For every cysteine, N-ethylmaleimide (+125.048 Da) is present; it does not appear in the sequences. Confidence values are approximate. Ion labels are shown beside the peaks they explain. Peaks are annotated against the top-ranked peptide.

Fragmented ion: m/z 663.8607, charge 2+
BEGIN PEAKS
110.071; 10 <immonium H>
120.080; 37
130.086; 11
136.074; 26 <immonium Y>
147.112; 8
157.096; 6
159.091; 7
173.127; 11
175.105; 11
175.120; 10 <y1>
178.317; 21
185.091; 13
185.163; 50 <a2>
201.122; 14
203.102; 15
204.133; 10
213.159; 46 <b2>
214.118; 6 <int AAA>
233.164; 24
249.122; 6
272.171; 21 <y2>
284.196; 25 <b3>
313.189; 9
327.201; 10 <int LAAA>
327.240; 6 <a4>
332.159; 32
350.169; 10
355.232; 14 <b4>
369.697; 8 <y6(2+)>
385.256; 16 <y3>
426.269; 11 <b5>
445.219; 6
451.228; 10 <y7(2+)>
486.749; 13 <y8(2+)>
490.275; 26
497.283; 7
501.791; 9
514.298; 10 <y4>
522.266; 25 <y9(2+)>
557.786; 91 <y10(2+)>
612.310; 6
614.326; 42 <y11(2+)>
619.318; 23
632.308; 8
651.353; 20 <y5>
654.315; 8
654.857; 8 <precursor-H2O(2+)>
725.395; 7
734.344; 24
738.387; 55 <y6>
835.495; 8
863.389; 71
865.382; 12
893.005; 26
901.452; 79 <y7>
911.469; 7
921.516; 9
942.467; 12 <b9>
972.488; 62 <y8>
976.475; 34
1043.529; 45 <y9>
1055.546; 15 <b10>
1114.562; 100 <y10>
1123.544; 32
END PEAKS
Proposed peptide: VLAAAYSHELPR
Est. probability: 99%
Formula: C60H95N17O17 | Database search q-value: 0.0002 | Neutral mass: 1325.707 Da

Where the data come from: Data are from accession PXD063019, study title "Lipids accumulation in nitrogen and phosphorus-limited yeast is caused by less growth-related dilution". Species in the dataset: Yarrowia lipolytica and Rhodotorula toruloides. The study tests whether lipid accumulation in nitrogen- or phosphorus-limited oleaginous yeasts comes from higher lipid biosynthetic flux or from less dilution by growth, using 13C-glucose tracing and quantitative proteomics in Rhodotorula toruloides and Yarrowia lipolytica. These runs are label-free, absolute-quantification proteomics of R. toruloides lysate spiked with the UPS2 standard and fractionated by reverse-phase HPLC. Sample details: strain: IFO0880; material: cells; method: label-free data-dependent acquisition, Orbitrap Fusion Lumos. Enzymatic digestion was performed using trypsin. Acquired with HCD fragmentation.